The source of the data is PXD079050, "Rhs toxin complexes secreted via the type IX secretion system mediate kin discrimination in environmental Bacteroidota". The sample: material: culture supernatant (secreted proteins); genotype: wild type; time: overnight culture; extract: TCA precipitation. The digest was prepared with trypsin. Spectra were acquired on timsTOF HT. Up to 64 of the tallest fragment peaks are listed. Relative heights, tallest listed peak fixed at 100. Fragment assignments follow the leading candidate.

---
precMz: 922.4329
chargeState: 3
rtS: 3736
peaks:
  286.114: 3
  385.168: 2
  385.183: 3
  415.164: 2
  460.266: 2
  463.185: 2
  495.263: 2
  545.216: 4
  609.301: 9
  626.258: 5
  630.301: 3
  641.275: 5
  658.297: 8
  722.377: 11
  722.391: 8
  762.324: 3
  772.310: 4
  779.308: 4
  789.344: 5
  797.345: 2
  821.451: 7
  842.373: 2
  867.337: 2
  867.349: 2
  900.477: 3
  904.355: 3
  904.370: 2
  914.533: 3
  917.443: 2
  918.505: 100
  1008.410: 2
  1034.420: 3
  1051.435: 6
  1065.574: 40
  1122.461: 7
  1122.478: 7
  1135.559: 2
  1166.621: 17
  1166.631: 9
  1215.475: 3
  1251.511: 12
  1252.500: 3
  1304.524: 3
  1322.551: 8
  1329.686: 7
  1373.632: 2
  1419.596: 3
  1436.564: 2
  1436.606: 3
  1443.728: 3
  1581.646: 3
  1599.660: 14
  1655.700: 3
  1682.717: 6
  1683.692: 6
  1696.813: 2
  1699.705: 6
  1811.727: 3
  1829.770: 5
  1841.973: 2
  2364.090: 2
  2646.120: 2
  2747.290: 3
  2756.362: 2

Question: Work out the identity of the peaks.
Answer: 495.263: y4, 609.301: y5 +N, 722.377: y6 +I, 821.451: y7 +V, 918.505: y8 +P, 1065.574: y9 +F, 1166.621: y10 +T, 1329.686: y11 +Y, 1443.728: y12 +N, 286.114: b3 +NNG, 385.183: b4 +V, 545.216: b5 +C[Carbamidomethyl], 658.297: b6 +I, 789.344: b7 +M, 904.370: b8 +D, 1051.435: b9 +F, 1122.478: b10 +A, 1251.511: b11 +E, 1322.551: b12 +A, 1436.606: b13 +N, 1599.660: b14 +Y, 2364.090: y20-17, 641.275: b6-17, 772.310: b7-17, 1034.420: b9-17, 1581.646: b14-18, 1683.692: b15-17, 1829.770: b16-18, 630.301: a6, 463.185: int. DFAE

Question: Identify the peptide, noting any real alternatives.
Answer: NNGVC[Carbamidomethyl]IMDFAEANYTFPVINSNFK
Est. probability: 0.99

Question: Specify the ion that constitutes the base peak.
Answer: At m/z 918.505 the ion is y8, which denotes the last 8 residues (PVINSNFK), charge 1+.

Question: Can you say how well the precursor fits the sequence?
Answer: Error in ppm: +5.2 (calculated m/z 922.4281).